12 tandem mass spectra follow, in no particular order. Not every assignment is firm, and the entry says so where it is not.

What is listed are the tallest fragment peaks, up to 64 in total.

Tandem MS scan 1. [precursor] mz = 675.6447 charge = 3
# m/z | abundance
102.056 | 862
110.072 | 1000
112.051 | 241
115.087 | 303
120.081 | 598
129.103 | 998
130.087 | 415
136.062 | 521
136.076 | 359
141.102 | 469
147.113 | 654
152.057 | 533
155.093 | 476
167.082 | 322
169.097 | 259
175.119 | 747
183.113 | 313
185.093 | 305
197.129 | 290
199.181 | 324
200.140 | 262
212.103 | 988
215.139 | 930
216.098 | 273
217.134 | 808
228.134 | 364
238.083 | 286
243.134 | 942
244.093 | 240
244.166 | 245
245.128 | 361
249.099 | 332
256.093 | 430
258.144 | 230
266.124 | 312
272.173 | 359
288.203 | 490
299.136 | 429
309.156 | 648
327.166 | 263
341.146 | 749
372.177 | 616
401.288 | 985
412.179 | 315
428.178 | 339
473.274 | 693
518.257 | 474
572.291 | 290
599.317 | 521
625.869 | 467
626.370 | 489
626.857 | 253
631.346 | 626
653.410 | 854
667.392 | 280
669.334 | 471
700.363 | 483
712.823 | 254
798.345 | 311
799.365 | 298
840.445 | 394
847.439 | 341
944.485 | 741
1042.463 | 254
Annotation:
147.113	y1+ +K
473.274	y4+ +PTQ
798.345	y7+ +TGS[Phospho]
1042.463	y9+ +PF
243.134	b2+ +LE
372.177	b3+ +E
572.291	b5+ +IS
129.103	y1-H2O+
130.087	y1-NH3+
258.144	y2-NH3+
228.134	y4-H2O++
599.317	y6-H3PO4+
700.363	y7-H3PO4+
847.439	y8-H3PO4+
944.485	y9-H3PO4+
215.139	a2+
299.136	int SPN
309.156	int PTQ-H2O
327.166	int PTQ
341.146	int PNE
428.178	int SPNE
102.056	imm(E)
120.081	imm(F)
Putative peptide: LEEISPNEAPFTGS[Phospho]PTQK (98%)

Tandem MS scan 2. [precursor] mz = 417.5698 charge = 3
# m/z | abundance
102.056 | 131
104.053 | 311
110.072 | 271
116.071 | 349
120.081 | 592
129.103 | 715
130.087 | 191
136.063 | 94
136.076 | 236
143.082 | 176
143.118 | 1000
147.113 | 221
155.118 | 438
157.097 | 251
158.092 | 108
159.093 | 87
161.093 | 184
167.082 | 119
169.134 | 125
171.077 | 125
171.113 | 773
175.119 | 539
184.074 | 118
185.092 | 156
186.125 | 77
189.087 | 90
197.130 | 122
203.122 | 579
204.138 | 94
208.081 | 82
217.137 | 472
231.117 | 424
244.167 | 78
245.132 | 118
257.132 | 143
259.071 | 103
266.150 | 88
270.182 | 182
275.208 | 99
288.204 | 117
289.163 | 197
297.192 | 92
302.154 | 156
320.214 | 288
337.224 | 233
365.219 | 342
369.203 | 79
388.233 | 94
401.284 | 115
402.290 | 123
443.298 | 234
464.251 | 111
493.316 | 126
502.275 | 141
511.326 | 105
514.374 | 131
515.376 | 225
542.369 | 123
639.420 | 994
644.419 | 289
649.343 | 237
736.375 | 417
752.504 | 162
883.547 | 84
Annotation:
147.113	y1+ +K
275.208	y2+ +K
369.203	y6++
171.113	b2+ +VA
270.182	b3+ +V
129.103	y1-H2O+
130.087	y1-NH3+
443.298	y4-H3PO4+
542.369	y5-H3PO4+
639.420	y6-H3PO4+
320.214	y6-H3PO4++
752.504	y7-H3PO4+
883.547	y8-H3PO4+
143.118	a2+
302.154	int AVM
104.053	imm(M)
Putative peptide: VAVMLPVS[Phospho]VKK (99%)

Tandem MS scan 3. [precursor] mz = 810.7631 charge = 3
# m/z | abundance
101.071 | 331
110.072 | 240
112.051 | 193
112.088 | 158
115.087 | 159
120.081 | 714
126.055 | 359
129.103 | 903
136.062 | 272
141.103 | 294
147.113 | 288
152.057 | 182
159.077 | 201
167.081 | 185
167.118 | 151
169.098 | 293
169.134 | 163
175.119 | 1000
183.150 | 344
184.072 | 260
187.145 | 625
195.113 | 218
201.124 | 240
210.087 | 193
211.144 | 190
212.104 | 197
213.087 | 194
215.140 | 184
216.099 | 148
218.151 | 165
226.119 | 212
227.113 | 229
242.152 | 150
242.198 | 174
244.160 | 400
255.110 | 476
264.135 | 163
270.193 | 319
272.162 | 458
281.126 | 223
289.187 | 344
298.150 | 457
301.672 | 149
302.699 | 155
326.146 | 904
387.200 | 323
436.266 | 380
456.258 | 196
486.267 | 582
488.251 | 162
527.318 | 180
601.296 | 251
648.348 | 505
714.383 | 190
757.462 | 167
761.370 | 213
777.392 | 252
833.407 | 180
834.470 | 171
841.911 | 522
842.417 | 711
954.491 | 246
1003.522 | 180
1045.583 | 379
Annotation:
147.113	y1+ +K
218.151	y2+ +A
289.187	y3+ +A
757.462	y8+
159.077	b2+ +TG
272.162	b3+ +L
129.103	y1-H2O+
201.124	y2-NH3+
527.318	y6-NH3+
101.071	imm(Q)
Putative peptide: TGLVNTAALQAQQS[Phospho]PLNVAAIAAK (90%)

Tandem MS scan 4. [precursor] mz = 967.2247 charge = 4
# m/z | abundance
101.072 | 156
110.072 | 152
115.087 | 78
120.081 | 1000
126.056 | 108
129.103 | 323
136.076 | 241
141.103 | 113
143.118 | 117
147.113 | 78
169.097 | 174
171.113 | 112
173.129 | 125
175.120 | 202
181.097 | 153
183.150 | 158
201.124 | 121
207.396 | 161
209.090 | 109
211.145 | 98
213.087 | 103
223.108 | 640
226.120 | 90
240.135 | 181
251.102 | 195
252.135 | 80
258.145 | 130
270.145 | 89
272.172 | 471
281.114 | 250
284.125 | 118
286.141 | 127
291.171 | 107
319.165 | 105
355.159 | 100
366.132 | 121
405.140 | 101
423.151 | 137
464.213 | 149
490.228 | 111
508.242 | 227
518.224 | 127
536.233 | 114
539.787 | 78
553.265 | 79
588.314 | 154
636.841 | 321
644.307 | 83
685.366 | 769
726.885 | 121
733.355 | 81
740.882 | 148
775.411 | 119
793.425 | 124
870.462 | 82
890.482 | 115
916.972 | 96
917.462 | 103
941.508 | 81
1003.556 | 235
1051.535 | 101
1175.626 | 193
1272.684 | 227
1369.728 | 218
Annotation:
175.120	y1+ +R
272.172	y2+ +P
644.307	y5+ +NEE
870.462	y7+ +LL
941.508	y8+ +A
539.787	y9++ +H
1175.626	y10+ +P
588.314	y10++
1272.684	y11+ +P
636.841	y11++
1369.728	y12+ +P
685.366	y12++
251.102	b2+ +SY
366.132	b3+ +D
423.151	b4+ +G
536.233	b5+ +L
726.885	y13-H3PO4++
775.411	y14-H3PO4++
916.972	y17-H3PO4++
1051.535	y20-H3PO4++
405.140	b4-H2O+
518.224	b5-H2O+
733.355	b14-NH3++
223.108	a2+
508.242	a5+
141.103	int PA-CO
143.118	int GL-CO
169.097	int PA
171.113	int GL
173.129	int IS-CO
183.150	int PI-CO
201.124	int IS
211.145	int PI
213.087	int PD
226.120	int QP
240.135	int ISG-H2O
252.135	int PAT-H2O
258.145	int ISG
270.145	int PAT
284.125	int PDA
286.141	int DGL
553.265	int PATPDA
101.072	imm(Q)
110.072	imm(H)
136.076	imm(Y)
Putative peptide: SYDGLQPISGVLDHALPATPDAPT[Phospho]PPPHALLNEEPR (90%)

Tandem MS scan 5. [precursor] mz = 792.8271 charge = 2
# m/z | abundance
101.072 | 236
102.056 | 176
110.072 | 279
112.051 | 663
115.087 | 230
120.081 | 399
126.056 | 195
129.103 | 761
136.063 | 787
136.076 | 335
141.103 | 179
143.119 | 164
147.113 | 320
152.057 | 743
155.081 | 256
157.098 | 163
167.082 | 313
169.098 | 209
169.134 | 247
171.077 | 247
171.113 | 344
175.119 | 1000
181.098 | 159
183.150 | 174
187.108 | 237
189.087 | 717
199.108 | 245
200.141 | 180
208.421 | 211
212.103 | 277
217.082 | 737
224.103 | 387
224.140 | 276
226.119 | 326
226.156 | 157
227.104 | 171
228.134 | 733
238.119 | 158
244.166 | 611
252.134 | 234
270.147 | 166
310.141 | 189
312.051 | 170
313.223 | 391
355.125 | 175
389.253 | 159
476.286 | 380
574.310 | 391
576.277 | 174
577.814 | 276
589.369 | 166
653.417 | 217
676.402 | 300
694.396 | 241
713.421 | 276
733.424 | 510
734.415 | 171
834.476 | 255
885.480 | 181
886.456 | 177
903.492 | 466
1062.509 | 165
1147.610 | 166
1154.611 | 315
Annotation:
175.119	y1+ +R
389.253	y3+ +TI
476.286	y4+ +S
589.369	y5+ +L
676.402	y6+ +S
733.424	y7+ +G
834.476	y8+ +T
217.082	b2+ +SE
903.492	y9-H3PO4+
189.087	a2+
102.056	imm(E)
Putative peptide: SES[Phospho]SLS[Phospho]TGSLSTIR (45%); else SESS[Phospho]LS[Phospho]TGSLSTIR (40%)

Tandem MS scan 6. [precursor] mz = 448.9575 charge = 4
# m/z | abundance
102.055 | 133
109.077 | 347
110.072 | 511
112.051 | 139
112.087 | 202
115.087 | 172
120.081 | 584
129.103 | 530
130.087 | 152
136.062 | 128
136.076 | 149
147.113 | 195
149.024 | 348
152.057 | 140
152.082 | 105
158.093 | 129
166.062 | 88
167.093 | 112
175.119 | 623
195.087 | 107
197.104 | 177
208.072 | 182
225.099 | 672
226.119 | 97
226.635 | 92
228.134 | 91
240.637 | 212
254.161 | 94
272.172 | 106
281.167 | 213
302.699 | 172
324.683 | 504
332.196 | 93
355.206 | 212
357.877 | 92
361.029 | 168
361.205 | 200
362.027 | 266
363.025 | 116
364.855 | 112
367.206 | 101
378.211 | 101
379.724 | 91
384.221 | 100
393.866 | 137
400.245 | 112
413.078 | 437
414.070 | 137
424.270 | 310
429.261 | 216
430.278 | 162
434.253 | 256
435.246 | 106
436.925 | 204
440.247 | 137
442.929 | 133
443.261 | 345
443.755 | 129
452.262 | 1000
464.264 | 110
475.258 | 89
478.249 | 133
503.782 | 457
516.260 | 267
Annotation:
175.119	y1+ +R
516.260	y4+ +PPM[Oxidation]
225.099	b2+ +SH
240.637	b4++ +VR
158.093	y1-NH3+
355.206	y3-CH4SO+
452.262	y4-CH4SO+
475.258	y8-H3PO4++
281.167	b5-H2O++
324.683	b6-H3PO4++
197.104	a2+
110.072	imm(H)
112.087	imm(R-NH3)
Putative peptide: SHVRVS[Phospho]PPRT[Phospho]PPM[Oxidation]R (90%)

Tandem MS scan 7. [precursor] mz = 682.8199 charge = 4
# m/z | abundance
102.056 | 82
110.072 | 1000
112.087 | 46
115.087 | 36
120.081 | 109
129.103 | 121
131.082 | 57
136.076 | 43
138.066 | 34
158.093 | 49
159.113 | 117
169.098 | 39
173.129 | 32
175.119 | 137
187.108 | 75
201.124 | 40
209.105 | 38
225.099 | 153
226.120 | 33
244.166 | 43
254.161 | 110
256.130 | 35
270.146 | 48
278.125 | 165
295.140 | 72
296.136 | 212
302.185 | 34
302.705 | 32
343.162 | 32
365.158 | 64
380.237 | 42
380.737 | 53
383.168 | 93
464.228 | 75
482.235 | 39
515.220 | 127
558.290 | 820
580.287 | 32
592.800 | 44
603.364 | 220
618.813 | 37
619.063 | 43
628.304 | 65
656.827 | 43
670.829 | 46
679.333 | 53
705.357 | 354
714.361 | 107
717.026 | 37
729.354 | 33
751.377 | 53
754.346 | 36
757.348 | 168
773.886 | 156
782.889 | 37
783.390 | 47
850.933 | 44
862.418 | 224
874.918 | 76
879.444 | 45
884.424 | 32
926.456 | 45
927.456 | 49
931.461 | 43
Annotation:
175.119	y1+ +R
580.287	y6+
862.418	y9+ +PGQ
558.290	y11++ +PR
754.346	y14++ +PQS[Phospho]
296.136	b3+ +SAH
383.168	b4+ +S
482.235	b5+ +V
158.093	y1-NH3+
592.800	y12-H3PO4++
656.827	y13-H3PO4++
705.357	y14-H3PO4++
773.886	y15-H3PO4++
874.918	y17-H3PO4++
931.461	y18-H3PO4++
278.125	b3-H2O+
365.158	b4-H2O+
464.228	b5-H2O+
751.377	b8-H2O+
131.082	a2+
159.113	int SV-CO
169.098	int SV-H2O
173.129	int SL-CO
187.108	int SV
201.124	int SL
209.105	int AH
225.099	int HS
226.120	int PQ
254.161	int PR
110.072	imm(H)
112.087	imm(R-NH3)
120.081	imm(F)
Putative peptide: SAHSVSSLLSDHPQS[Phospho]PRPGQFSGGGR (99%)

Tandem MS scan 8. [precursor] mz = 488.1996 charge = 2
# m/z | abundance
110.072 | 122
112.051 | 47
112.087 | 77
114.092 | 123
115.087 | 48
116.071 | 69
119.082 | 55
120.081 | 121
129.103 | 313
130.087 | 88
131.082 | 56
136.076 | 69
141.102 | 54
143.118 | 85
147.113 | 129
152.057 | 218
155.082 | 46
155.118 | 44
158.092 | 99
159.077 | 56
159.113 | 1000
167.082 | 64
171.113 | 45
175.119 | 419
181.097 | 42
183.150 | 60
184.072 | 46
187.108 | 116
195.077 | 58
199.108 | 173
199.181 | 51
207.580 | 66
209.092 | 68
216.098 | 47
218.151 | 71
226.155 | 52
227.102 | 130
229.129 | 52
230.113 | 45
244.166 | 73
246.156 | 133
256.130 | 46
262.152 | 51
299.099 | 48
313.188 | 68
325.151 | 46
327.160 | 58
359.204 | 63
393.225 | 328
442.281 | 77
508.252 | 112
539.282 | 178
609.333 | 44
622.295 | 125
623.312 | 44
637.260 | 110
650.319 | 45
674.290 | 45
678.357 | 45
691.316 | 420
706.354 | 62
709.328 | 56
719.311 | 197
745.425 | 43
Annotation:
175.119	y1+ +R
246.156	y2+ +A
393.225	y3+ +F
508.252	y4+ +D
622.295	y5+ +N
187.108	b2+ +SV
158.092	y1-NH3+
229.129	y2-NH3+
691.316	y6-H3PO4+
256.130	b3-H3PO4+
159.113	a2+
112.087	imm(R-NH3)
120.081	imm(F)
Putative peptide: SVS[Phospho]NDFAR (95%)

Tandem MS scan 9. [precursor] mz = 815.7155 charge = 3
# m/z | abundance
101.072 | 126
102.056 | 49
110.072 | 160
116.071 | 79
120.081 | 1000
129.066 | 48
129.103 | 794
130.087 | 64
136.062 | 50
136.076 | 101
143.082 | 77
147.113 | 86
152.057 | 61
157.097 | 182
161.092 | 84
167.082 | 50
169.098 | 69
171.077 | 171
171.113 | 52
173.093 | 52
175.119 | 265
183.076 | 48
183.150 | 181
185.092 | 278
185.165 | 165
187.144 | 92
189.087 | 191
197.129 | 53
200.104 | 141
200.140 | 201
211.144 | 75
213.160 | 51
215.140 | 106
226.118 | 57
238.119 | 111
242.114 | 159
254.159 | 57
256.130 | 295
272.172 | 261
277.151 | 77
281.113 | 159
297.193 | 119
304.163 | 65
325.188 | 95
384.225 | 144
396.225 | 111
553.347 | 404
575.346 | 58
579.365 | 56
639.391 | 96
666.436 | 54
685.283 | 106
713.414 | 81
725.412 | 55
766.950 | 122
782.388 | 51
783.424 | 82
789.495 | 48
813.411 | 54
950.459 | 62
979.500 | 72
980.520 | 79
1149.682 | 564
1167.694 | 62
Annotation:
175.119	y1+ +R
304.163	y2+ +E
685.283	y5+ +HDE
213.160	b2+ +LV
713.414	b7-H3PO4+
185.165	a2+
102.056	imm(E)
110.072	imm(H)
120.081	imm(F)
Putative peptide: LVGFARS[Phospho]PPPSLNGTADHDEER (40%); else LVGFARSPPPSLNGT[Phospho]ADHDEER (10%); else LVGFARSPPPS[Phospho]LNGTADHDEER (10%)

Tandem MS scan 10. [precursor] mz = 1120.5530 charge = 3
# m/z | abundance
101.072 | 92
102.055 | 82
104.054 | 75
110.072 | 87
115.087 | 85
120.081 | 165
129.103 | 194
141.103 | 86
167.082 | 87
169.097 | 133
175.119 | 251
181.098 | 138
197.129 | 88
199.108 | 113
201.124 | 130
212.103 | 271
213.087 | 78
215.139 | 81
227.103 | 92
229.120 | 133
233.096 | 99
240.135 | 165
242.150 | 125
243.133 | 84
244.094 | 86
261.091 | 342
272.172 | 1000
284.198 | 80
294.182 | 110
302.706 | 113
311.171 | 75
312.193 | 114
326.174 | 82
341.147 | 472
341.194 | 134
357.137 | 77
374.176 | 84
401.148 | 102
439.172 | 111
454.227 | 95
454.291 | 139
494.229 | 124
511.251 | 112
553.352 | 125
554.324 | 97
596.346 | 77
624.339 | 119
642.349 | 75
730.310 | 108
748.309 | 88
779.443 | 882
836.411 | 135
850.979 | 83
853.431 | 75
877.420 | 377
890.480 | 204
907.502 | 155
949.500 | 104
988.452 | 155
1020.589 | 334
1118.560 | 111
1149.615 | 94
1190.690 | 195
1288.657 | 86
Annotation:
175.119	y1+ +R
272.172	y2+ +P
439.172	y3+ +S[Phospho]
877.420	y7+
1118.560	y9+ +IQ
1288.657	y11+ +GI
261.091	b2+ +ME
374.176	b3+ +I
341.194	y3-H3PO4+
553.352	y5-H3PO4+
779.443	y7-H3PO4+
907.502	y8-H3PO4+
988.452	y8-NH3+
1020.589	y9-H3PO4+
1190.690	y11-H3PO4+
730.310	b7-H2O+
233.096	a2+
141.103	int AP-CO
169.097	int AP
181.098	int PT-H2O
197.129	int TI-H2O
199.108	int PT
201.124	int ID-CO
212.103	int PN
215.139	int TI
227.103	int EP
229.120	int ID
242.150	int IQ
243.133	int EI
244.094	int NE
284.198	int LGI
294.182	int PTI-H2O
312.193	int PTI
326.174	int PEV
341.147	int EPN
454.227	int PNEL
511.251	int PNELG
624.339	int PNELGI
101.072	imm(Q)
102.055	imm(E)
104.054	imm(M)
Putative peptide: MEIDTSAPTILESTEPNELGIIQPEVIS[Phospho]PR (90%)

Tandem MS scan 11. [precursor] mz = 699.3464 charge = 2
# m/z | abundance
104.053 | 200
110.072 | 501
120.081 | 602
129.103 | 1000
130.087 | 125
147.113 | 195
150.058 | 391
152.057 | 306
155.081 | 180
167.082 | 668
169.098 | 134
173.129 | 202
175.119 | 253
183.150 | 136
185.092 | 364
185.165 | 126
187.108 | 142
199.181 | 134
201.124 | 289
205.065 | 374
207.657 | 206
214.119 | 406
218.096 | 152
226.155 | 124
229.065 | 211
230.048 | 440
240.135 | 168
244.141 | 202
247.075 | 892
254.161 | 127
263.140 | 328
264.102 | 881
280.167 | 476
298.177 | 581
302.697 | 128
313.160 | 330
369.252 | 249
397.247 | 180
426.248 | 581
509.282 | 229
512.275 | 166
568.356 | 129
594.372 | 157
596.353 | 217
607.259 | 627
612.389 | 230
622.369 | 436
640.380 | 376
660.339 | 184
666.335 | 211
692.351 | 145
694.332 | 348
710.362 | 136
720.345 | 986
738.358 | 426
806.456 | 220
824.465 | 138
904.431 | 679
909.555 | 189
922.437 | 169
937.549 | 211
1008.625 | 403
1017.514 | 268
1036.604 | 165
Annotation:
150.058	y1+ +M
264.102	y2+ +N
660.339	y6+
244.141	b2+ +RS
738.358	b6+
922.437	b8+ +PS
247.075	y2-NH3+
313.160	b3-H3PO4+
426.248	b4-H3PO4+
607.259	b5-H2O+
640.380	b6-H3PO4+
720.345	b6-H2O+
824.465	b8-H3PO4+
904.431	b8-H2O+
937.549	b9-H3PO4+
1017.514	b9-H2O+
1036.604	b10-H3PO4+
710.362	a6+
280.167	int IPS-H2O
298.177	int IPS
397.247	int PSLV
104.053	imm(M)
Putative peptide: RSS[Phospho]ITIPSLVNM (85%); else RS[Phospho]SITIPSLVNM (10%)

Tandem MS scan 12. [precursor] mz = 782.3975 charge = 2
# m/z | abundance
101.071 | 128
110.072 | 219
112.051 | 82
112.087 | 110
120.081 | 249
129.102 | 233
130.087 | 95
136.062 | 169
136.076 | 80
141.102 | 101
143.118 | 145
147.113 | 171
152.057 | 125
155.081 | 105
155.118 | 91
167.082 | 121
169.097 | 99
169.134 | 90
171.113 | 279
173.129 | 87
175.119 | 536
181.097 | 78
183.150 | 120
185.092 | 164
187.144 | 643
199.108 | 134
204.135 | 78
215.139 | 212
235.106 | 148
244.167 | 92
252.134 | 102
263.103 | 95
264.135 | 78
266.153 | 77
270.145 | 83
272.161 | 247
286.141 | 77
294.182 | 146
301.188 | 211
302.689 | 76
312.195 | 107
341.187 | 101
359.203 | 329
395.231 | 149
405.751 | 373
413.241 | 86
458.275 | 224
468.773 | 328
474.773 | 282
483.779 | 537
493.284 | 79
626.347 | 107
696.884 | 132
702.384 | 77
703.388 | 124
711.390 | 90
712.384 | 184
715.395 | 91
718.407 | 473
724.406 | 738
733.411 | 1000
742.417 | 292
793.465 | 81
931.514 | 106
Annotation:
175.119	y1+ +R
359.203	y3+ +PS
458.275	y4+ +V
405.751	y7++ +PVR
215.139	b2+ +TI
272.161	b3+ +G
793.465	y7-NH3+
483.779	y9-H3PO4++
626.347	y12-H3PO4++
187.144	a2+
244.167	a3+
733.411	precursor-H3PO4++
286.141	int GLD
112.087	imm(R-NH3)
Putative peptide: TIGLDSS[Phospho]PVRVPSR (85%); else TIGLDS[Phospho]SPVRVPSR (10%)

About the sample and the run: This one is from Neurospora crassa. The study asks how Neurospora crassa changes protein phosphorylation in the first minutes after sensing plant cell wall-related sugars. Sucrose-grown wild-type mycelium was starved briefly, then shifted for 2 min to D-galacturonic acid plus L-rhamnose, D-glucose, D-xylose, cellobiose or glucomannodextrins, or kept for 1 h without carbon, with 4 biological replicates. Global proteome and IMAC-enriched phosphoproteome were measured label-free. Digestion enzyme: trypsin. The mass spectrometer used for acquisition was Q Exactive.